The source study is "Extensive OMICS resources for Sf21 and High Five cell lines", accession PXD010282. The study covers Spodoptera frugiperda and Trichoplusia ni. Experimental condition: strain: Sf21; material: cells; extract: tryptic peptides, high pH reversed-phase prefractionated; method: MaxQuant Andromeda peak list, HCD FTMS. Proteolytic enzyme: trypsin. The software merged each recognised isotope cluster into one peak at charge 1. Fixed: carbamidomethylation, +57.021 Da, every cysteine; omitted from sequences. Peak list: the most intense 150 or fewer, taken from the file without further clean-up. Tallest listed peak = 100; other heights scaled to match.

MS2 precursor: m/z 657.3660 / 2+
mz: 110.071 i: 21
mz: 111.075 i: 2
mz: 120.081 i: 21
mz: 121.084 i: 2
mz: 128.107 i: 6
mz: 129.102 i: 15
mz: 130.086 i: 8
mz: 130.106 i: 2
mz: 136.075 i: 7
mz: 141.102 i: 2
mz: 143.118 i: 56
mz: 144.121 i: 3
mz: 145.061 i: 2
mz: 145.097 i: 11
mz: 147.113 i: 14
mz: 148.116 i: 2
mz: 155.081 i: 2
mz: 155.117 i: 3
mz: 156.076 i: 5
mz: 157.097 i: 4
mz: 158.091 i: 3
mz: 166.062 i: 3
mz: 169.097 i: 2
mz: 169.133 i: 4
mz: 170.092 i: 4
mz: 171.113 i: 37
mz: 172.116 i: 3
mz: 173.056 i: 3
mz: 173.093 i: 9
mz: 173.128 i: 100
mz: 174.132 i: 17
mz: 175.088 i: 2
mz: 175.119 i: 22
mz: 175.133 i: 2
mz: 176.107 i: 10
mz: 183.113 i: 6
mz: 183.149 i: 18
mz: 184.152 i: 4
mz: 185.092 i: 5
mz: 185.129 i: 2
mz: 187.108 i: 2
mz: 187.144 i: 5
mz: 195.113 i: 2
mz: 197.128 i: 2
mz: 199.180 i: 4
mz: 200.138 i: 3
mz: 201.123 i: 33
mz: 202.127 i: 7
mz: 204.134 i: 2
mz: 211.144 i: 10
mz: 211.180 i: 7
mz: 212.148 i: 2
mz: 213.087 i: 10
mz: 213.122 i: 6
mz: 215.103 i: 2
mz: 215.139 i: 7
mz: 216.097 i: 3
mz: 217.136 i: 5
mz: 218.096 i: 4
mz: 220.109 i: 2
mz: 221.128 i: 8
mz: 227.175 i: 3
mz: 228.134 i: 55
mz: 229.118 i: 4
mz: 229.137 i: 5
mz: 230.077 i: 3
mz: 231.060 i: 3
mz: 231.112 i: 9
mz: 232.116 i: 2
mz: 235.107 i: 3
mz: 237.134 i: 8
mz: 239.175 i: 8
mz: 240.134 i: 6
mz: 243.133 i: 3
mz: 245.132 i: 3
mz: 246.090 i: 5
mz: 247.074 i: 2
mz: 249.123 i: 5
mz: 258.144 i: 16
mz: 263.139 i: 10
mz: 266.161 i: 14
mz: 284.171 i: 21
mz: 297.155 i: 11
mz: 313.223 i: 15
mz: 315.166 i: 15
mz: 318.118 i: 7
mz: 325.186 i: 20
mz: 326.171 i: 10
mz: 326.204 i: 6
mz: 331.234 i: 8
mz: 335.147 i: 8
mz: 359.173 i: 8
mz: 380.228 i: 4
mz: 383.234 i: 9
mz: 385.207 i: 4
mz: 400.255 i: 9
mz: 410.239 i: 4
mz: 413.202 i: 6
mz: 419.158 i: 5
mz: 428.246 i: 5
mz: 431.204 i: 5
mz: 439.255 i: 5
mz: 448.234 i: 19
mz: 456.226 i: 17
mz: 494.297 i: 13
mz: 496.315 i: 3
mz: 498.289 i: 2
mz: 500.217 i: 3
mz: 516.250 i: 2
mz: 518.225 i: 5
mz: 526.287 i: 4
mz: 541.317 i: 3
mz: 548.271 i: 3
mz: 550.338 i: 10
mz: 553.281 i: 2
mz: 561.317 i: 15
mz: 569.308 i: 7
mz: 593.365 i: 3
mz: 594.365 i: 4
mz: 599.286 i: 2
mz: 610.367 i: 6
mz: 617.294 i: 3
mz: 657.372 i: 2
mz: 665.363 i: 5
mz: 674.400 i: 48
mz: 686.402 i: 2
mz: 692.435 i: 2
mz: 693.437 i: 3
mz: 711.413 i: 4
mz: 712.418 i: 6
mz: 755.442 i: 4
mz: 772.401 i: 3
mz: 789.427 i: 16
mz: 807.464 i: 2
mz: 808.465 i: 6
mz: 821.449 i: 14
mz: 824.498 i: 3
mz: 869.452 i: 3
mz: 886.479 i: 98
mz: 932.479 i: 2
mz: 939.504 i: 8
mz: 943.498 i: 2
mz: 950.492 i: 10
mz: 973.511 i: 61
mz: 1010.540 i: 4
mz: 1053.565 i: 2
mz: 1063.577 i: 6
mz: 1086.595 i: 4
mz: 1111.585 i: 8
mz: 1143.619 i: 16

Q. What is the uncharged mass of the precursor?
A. 1312.717 Da, from (m/z − 1.00728) × 2.

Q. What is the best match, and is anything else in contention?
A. GLGLSPDLILCR (0.99)

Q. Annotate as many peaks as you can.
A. 143.118: a2, 144.121: a2 13C, 158.091: y1-NH3, 171.113: b2, 172.116: b2 13C, 175.119: y1, 200.138: a3, 228.134: b3, 229.137: b3 13C, 240.134: internal GLS-H2O, 258.144: internal GLS, 326.171: internal PDL, 335.147: y2, 400.255: a5, 410.239: b5-H2O, 413.202: internal LSPD, 428.246: b5, 431.204: y3-NH3, 439.255: internal PDLI, 448.234: y3, 561.317: y4, 674.400: y5, 772.401: y6-NH3, 789.427: y6, 869.452: y7-NH3, 886.479: y7, 973.511: y8, 1086.595: y9, 1143.619: y10

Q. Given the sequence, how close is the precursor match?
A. That is an error of +0.1 ppm, since the calculated m/z is 657.3659.

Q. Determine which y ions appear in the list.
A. y1, y2, y3, y4, y5, y6, y7, y8, y9 and y10.

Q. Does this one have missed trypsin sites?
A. No, none.